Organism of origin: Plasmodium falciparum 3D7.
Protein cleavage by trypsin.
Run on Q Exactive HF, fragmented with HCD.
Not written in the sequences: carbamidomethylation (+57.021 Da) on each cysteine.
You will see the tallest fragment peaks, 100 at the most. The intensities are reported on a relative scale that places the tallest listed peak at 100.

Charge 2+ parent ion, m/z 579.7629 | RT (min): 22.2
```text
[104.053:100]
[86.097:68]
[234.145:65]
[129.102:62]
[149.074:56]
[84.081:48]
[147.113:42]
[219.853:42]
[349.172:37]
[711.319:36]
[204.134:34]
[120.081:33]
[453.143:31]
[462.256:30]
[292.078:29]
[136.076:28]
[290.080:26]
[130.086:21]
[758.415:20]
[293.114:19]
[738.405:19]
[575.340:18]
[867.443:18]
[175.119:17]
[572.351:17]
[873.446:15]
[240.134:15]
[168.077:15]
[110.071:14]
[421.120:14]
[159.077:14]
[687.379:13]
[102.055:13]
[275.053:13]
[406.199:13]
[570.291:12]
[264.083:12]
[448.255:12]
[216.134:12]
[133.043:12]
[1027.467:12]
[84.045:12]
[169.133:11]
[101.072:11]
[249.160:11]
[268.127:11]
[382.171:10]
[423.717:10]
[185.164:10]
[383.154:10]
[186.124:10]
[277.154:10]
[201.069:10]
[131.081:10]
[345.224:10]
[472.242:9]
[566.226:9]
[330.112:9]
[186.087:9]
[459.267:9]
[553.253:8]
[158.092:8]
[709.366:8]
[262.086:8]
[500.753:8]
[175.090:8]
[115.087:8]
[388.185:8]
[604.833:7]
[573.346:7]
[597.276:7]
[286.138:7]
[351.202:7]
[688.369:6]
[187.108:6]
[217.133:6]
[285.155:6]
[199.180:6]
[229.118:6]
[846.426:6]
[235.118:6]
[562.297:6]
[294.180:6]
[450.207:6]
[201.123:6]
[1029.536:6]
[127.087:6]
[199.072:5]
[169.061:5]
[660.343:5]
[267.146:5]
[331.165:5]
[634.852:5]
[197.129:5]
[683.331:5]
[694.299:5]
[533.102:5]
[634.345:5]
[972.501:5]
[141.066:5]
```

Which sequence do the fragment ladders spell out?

Taking the precursor at m/z 579.7629 with its charge of 2+, we get a neutral mass of 1157.511 Da.

Reading from the C-terminal end, the y series starts at water plus a proton (19.018):
y1 147.113: +128.095 = K
y2 234.145: +87.032 = S
y3 349.172: +115.027 = D
y4 462.256: +113.084 = L/I
y5 575.340: +113.084 = L/I
y6 738.405: +163.065 = Y
y7 867.443: +129.038 = E
y8 1027.467: +160.024 = C(+57.02)
From: last y ion; to: whole peptide (MH+); difference: 131.05 = M

b ions: N-terminus first, starting mass one proton (1.007):
b2 292.078: +291.071 = perhaps C(+57.02) + M (order unknown)
b3 421.120: +129.042 = E

MCEYIIDSK matches; calculated mass 1157.510 Da. Telling L from I takes more than these masses.

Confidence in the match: 0.99
Assigned peaks: {"84.05": "imm E-H2O", "84.08": "imm K-NH3", "86.10": "imm L/I", "102.06": "imm E", "104.05": "imm M", "129.10": "y1-H2O", "130.09": "y1-NH3", "133.04": "imm C(cam)", "136.08": "imm Y", "147.11": "y1", "216.13": "y2-H2O", "234.15": "y2", "264.08": "a2", "292.08": "b2", "331.17": "y3-H2O", "349.17": "y3", "388.19": "int EYI-H2O", "406.20": "int EYI", "421.12": "b3", "453.14": "int CEY", "462.26": "y4", "566.23": "int CEYI", "575.34": "y5", "738.41": "y6", "867.44": "y7", "1027.47": "y8"}